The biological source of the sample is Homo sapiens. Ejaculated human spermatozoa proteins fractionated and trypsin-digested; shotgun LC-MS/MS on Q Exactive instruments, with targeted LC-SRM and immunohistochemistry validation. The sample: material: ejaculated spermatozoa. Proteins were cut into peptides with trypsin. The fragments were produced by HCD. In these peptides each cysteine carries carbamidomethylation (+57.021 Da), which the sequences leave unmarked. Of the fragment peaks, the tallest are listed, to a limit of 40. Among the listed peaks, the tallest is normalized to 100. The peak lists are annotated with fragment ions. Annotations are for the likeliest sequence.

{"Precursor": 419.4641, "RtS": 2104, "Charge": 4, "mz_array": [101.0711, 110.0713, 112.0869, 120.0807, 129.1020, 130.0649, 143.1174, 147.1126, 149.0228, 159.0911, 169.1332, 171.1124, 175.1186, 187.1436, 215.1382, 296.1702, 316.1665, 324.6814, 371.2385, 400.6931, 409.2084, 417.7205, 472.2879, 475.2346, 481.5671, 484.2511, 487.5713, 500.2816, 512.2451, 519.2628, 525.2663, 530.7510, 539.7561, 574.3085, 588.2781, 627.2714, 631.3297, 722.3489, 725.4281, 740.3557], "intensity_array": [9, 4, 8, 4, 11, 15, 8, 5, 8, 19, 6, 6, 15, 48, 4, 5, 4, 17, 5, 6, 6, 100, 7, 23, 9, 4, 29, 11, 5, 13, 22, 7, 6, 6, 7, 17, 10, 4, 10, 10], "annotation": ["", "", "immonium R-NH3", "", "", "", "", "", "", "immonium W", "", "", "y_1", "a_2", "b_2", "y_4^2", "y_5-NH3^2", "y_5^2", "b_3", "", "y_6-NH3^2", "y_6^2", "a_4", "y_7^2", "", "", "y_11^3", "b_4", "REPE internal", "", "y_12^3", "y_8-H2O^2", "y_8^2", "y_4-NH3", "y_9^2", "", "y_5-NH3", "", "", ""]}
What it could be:
* TIREPEDWGPYRR [very strong, 99%]
PTMs: none
Explained intensity: 71%
From protein: Spermatogenesis-associated protein 33 (SPATA33, Q96N06)
Stretches of unproven order: P10-R12